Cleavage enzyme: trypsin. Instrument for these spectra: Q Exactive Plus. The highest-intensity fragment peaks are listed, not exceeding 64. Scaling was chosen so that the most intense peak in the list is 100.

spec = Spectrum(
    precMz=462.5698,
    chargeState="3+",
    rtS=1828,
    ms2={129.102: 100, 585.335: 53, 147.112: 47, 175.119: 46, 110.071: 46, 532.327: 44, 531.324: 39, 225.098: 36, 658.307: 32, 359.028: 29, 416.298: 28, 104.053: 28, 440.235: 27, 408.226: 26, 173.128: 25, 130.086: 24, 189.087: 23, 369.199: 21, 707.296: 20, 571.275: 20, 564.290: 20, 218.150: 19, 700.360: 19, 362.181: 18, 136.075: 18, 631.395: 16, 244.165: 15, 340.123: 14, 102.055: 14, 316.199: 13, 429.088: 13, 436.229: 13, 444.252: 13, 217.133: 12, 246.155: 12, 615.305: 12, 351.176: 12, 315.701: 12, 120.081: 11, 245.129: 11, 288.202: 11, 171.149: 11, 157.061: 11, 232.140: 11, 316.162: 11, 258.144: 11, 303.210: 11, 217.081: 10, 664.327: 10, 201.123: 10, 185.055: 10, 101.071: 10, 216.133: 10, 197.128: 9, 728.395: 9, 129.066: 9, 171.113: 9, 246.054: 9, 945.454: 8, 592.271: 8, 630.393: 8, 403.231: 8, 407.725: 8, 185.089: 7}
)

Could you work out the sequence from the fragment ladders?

Precursor m/z = 462.5698, charge = 3+, neutral mass = 1384.688 Da.

y series, read from the C-terminus, beginning at water plus a proton (19.018):
y1 175.119: +156.101 = R
y2 232.140: +57.021 = G
y3 369.199: +137.059 = H
y4 440.235: +71.036 = A
y5 571.275: +131.040 = M
y6 658.307: +87.032 = S
y? 945.454: +287.147 = a gap (could be M + R, in either order)
Remaining mass between the last y ion and MH+: 440.24 = a stretch that the mass alone does not identify

b series, read from the N-terminus, beginning at a proton (1.007):
b? 129.066: +128.059 = a gap (could be Q, or A + G, in either order)
b? 615.305: +486.239 = a stretch that the mass alone does not identify
b? 728.395: +113.090 = L/I

b 129.066 plus y 945.454 differs from the neutral mass plus two protons by 312.18 = a stretch that the mass alone does not identify
b 615.305 plus y 945.454 differs from the neutral mass plus two protons by 174.06 = possibly S + S

These steps get as far as [128.059][312.18][174.06]LSMAHGR, leaving the gaps open. Read L as L or I.

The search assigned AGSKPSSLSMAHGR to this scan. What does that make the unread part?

The gap of 128.059 is AG, calculated 128.059.
The gap of 312.18 is SKP, calculated 312.180.
The gap of 174.06 is SS, calculated 174.064.
Its calculated mass is 1384.688 Da, and the precursor gives 1384.688.

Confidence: 99%
Assigned peaks: 101.07: a2 | 104.05: Imm-M | 110.07: Imm-H | 129.07: b2 | 175.12: y1 | 232.14: y2 | 369.20: y3 | 440.24: y4 | 571.28: y5 | 615.31: b7 | 658.31: y6 | 728.40: b8 | 945.45: y9